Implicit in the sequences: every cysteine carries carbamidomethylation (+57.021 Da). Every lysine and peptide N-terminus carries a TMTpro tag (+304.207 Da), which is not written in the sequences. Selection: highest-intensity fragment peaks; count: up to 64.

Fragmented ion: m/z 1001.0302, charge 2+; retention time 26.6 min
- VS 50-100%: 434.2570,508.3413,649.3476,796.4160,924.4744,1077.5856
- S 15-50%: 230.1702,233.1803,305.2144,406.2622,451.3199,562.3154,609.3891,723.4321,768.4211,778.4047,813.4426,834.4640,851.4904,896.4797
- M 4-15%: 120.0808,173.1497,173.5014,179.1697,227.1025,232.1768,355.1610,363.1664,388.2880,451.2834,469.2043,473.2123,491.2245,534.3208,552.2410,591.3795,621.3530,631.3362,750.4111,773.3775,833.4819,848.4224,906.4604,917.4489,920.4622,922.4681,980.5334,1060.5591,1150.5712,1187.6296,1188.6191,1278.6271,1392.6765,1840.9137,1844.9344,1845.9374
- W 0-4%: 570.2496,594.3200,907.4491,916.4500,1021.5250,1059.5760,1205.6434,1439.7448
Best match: EQSFQPEQNTGK, confident, 99%
Monoisotopic mass: 2000.0460 Da; Precursor mass error: -0.1 ppm; Intensity explained: 81%; Cleavages seen: 11 of 11; Protein match: WD repeat-containing protein 18 (Wdr18, Q499N3); Position in protein: 252-263; Protein's organism: Rattus norvegicus; Observed mass: 2000.046 Da; Order not shown by the fragments: none
Fragment assignments: 120.0808: Imm-F, 227.1025: int PE, 305.2144: intact tag, 355.1610: int QPE, 363.1664: int QSF, 406.2622: a1, 434.2570: b1, 451.3199: y1, 469.2043: int PEQN, 491.2245: int QSFQ, 508.3413: y2, 534.3208: a2, 562.3154: b2, 570.2496: int PEQNT, 591.3795: y3-18, 594.3200: y8-18^2+, 609.3891: y3, 621.3530: a3, 631.3362: b3-18, 649.3476: b3, 723.4321: y4, 768.4211: a4, 778.4047: b4-18, 796.4160: b4, 833.4819: y5-18, 834.4640: y5-17, 851.4904: y5, 896.4797: a5, 906.4604: b5-18, 907.4491: b5-17, 924.4744: b5, 980.5334: y6, 1021.5250: b6, 1059.5760: y7-18, 1060.5591: y7-17, 1077.5856: y7, 1150.5712: b7, 1187.6296: y8-18, 1188.6191: y8-17, 1205.6434: y8, 1278.6271: b8, 1392.6765: b9, 1439.7448: y10

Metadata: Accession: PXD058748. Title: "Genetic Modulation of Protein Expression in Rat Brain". Biological source: Rattus norvegicus. The sample: material: whole brain. Digestion was done with trypsin. Fragmentation by HCD; spectra measured on Orbitrap Fusion.